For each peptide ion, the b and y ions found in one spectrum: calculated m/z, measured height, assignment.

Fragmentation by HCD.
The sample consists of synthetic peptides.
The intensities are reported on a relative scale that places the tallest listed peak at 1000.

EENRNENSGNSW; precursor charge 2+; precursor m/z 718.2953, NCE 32
(205.097, 769) = y1
(292.129, 956) = y2
(373.135, 32) = b3
(406.172, 25) = y3
(443.686, 27) = b7(2+)
(487.202, 106) = b8(2+)
(515.713, 22) = b9(2+)
(529.237, 163) = b4
(550.226, 65) = y5
(572.734, 67) = b10(2+)
(616.250, 146) = b11(2+)
(643.279, 168) = b5
(772.322, 453) = b6
(886.365, 637) = b7
(973.397, 431) = b8
(1030.418, 594) = b9
(1063.455, 24) = y9
(1144.461, 1000) = b10
(1177.498, 104) = y10
(1231.493, 364) = b11

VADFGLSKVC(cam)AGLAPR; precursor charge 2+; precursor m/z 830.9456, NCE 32
(171.113, 155) = b2
(175.119, 72) = y1
(272.172, 208) = y2
(286.140, 394) = b3
(343.209, 215) = y3
(433.208, 69) = b4
(456.293, 30) = y4
(486.276, 46) = y9(2+)
(490.230, 200) = b5
(513.314, 151) = y5
(529.792, 115) = y10(2+)
(539.273, 27) = b10(2+)
(584.352, 147) = y6
(586.334, 54) = y11(2+)
(603.303, 112) = b12(2+)
(603.314, 112) = b6
(614.845, 193) = y12(2+)
(688.379, 493) = y13(2+)
(690.346, 46) = b7
(744.382, 648) = y7
(745.893, 321) = y14(2+)
(781.411, 214) = y15(2+)
(818.441, 47) = b8
(843.451, 748) = y8
(917.509, 88) = b9
(971.545, 448) = y9
(1058.578, 1000) = y10
(1171.662, 172) = y11
(1228.683, 465) = y12
(1375.751, 55) = y13
(1490.778, 59) = y14

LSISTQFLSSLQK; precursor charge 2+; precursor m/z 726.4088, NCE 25
(147.113, 153) = y1
(201.123, 448) = b2
(275.171, 143) = y2
(314.207, 111) = b3
(338.205, 14) = y6(2+)
(388.255, 108) = y3
(401.239, 200) = b4
(475.287, 346) = y4
(475.769, 27) = y8(2+)
(502.287, 31) = b5
(526.293, 80) = y9(2+)
(562.320, 695) = y5
(569.809, 56) = y10(2+)
(626.351, 348) = y11(2+)
(630.346, 85) = b6
(669.867, 75) = y12(2+)
(675.404, 445) = y6
(777.414, 78) = b7
(822.472, 675) = y7
(890.498, 36) = b8
(950.531, 414) = y8
(977.530, 27) = b9
(1051.578, 478) = y9
(1064.562, 8) = b10
(1138.610, 1000) = y10
(1177.646, 5) = b11
(1251.694, 176) = y11
(1305.705, 24) = b12
(1338.726, 93) = y12

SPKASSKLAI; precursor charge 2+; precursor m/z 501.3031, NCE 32
(132.102, 424) = y1
(185.092, 485) = b2
(203.139, 1000) = y2
(313.187, 333) = b3
(316.223, 119) = y3
(343.695, 220) = b7(2+)
(384.224, 414) = b4
(400.237, 687) = b8(2+)
(409.261, 657) = y8(2+)
(435.756, 742) = b9(2+)
(444.318, 97) = y4
(457.787, 629) = y9(2+)
(471.256, 146) = b5
(531.350, 77) = y5
(618.382, 458) = y6
(686.383, 656) = b7
(689.419, 817) = y7
(799.467, 446) = b8
(817.514, 622) = y8
(870.504, 134) = b9